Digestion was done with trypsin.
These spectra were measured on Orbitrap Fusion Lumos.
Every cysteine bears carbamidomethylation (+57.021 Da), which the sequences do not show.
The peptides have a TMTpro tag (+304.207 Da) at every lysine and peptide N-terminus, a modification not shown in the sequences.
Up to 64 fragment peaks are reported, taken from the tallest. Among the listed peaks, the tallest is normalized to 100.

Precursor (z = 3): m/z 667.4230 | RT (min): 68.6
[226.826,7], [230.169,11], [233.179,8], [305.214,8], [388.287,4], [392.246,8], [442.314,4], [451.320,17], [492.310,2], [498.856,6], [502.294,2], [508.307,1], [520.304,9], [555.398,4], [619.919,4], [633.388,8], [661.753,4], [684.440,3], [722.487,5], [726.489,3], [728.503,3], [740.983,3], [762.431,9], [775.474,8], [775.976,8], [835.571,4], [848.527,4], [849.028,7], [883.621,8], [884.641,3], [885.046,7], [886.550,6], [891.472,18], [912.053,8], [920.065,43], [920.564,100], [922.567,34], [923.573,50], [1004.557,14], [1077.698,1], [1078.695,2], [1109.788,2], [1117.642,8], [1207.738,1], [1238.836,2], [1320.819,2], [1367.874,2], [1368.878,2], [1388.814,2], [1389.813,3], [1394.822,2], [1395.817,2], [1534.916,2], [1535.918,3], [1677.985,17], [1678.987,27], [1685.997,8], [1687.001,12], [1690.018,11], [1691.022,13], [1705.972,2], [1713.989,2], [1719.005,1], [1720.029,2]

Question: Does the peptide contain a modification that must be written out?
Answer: Modifications to report: none.

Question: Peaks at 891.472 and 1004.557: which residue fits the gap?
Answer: The spacing of 113.085 matches leucine or isoleucine (L/I), whose residue mass is 113.084.

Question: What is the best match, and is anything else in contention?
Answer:
* SQLEEIIKK, probability 0.99

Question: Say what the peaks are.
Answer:
y(1)	451.32
y(2)	883.62
y(2)^2	442.31
y(3)^2	498.86
y(4)	1109.79
y(4)^2	555.40
y(5)	1238.84
y(5)^2	619.92
y(6)	1367.87
y(6)^2	684.44
y(7)^2	740.98
b(1)	392.25
b(2)	520.30
b(3)	633.39
b(4)	762.43
b(5)	891.47
b(6)	1004.56
b(7)	1117.64
b(8)^2	775.47
b(2)-H2O	502.29
a(2)	492.31
precursor-NH3^3	661.75
whole tag	305.21
b(8)^2 13C	775.98
y(6) 13C	1368.88

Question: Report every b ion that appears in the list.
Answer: b1, b2, b3, b4, b5, b6, b7 and b8.